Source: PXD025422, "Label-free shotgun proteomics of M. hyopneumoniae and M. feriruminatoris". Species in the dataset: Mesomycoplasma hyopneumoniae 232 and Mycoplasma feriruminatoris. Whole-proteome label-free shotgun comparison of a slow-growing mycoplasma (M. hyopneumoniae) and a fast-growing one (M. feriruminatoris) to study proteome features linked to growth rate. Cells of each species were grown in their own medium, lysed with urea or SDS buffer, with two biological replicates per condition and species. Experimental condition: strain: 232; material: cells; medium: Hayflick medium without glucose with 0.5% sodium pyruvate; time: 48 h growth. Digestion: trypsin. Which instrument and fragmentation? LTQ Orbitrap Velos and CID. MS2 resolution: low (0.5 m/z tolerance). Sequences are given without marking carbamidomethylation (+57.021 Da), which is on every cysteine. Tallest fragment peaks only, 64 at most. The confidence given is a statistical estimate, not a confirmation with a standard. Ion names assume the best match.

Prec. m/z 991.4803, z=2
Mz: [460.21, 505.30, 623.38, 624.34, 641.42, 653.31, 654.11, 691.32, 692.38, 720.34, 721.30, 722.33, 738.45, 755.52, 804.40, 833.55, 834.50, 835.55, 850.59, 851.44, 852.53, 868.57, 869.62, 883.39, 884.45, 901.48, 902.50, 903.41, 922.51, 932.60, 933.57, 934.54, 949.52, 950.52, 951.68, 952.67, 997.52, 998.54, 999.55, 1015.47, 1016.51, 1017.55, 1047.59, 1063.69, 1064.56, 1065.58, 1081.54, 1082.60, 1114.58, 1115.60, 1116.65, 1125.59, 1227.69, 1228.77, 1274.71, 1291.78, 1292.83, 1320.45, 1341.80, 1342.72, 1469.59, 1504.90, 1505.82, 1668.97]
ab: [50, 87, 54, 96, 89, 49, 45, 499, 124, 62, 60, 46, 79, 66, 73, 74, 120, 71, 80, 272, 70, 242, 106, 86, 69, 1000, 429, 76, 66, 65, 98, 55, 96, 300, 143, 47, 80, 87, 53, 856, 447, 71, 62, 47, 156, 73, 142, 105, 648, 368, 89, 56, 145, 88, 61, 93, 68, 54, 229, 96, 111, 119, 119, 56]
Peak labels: 505.30: y(4) | 691.32: y(6) +GE | 804.40: y(7) +I | 901.48: y(8) +P | 1015.47: y(9) +N | 1114.58: y(10) +V | 1227.69: y(11) +I | 1341.80: y(12) +N | 1504.90: y(13) +Y | 834.50: y(14)^2+ +Y | 641.42: b(5) | 755.52: b(6) +N | 868.57: b(7) +I | 1081.54: b(9) +VN | 1291.78: b(11) +PI | 883.39: y(8)-H2O | 997.52: y(9)-H2O | 998.54: y(9)-NH3 | 460.21: b(4)-H2O | 623.38: b(5)-H2O | 624.34: b(5)-NH3 | 738.45: b(6)-NH3 | 850.59: b(7)-H2O | 851.44: b(7)-NH3 | 949.52: b(8)-H2O | 950.52: b(8)-NH3 | 1063.69: b(9)-H2O | 1064.56: b(9)-NH3 | 1274.71: b(11)-NH3 | 692.38: y(6) isotope | 852.53: b(7)-NH3 isotope | 869.62: b(7) isotope | 902.50: y(8) isotope | 951.68: b(8)-NH3 isotope | 999.55: y(9)-NH3 isotope | 1016.51: y(9) isotope | 1065.58: b(9)-NH3 isotope | 1082.60: b(9) isotope | 1115.60: y(10) isotope | 1228.77: y(11) isotope | 1292.83: b(11) isotope | 1342.72: y(12) isotope | 1505.82: y(13) isotope
Possible sequences:
  NLSYYNIVNPIGEDNEK | very strong
Theoretical neutral mass: 1980.9429 Da | Error: +1.6 ppm | Share of listed intensity explained: 86% | Bonds covered: 10 of 16 | Protein: Lipoprotein (mhp681, Q5ZZM6) | Precursor neutral mass: 1980.946 Da | Residues the ladder does not order: N1-S3, G12-E13, D14-K17